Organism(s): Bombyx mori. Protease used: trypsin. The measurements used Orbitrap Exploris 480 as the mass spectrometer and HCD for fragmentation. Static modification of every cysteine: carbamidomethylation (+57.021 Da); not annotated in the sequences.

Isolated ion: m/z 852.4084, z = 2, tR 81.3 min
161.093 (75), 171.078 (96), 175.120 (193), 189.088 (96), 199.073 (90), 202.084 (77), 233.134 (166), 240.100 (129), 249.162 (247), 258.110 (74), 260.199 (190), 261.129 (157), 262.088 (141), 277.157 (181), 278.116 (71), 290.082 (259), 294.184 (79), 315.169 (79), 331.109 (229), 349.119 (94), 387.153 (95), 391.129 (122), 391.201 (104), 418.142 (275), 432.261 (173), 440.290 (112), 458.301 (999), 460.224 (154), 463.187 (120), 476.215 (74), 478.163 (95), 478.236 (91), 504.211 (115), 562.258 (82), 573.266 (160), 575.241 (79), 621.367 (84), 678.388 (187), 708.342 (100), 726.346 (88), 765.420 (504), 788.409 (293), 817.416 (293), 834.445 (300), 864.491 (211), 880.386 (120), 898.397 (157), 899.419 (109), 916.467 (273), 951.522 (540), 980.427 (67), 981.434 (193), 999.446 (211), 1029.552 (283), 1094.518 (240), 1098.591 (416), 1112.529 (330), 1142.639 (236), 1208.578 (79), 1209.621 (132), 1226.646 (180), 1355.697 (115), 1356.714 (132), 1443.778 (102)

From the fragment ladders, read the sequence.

From precursor m/z 852.4084 and charge 2+, the neutral mass comes to 1702.802 Da.

With water plus a proton (19.018) as the starting point, the y ladder from the C-terminus reads:
y2 260.199: +241.181 = a mass that would fit K + L/I
y4 458.301: +198.102 = a mass that would fit P + T
y5 621.367: +163.066 = Y
y6 678.388: +57.021 = G
y7 765.420: +87.032 = S
y8 864.491: +99.071 = V
y9 951.522: +87.031 = S
y10 1098.591: +147.069 = F
y11 1226.646: +128.055 = Q
y12 1355.697: +129.051 = E
From the last y ion to the intact peptide (MH+): 348.11 = a stretch that the mass alone does not identify

We read the b series from the N-terminus, starting from a proton (1.007):
b2 189.088: +188.081 = a mass that would fit G + M, or S + T
b3 349.119: +160.031 = C(+57.02)
b4 478.163: +129.044 = E

These steps get as far as <gap 188.081>CEQFSVSGY<gap 198.102><gap 241.181>, leaving the gaps open.

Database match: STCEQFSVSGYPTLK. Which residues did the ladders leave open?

188.081 = ST (calculated 188.080)
198.102 = PT (calculated 198.100)
241.181 = LK (calculated 241.179)
Its calculated mass is 1702.787 Da, and the precursor gives 1702.802.

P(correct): 99%
Interpreted peaks:
* 161.093 = a2
* 171.078 = b2-18
* 189.088 = b2
* 260.199 = y2
* 331.109 = b3-18
* 349.119 = b3
* 391.129 = internal TCE
* 418.142 = internal CEQ
* 440.290 = y4-18
* 458.301 = y4
* 478.163 = b4
* 621.367 = y5
* 678.388 = y6
* 765.420 = y7
* 864.491 = y8
* 951.522 = y9
* 1098.591 = y10
* 1209.621 = y11-17
* 1226.646 = y11
* 1355.697 = y12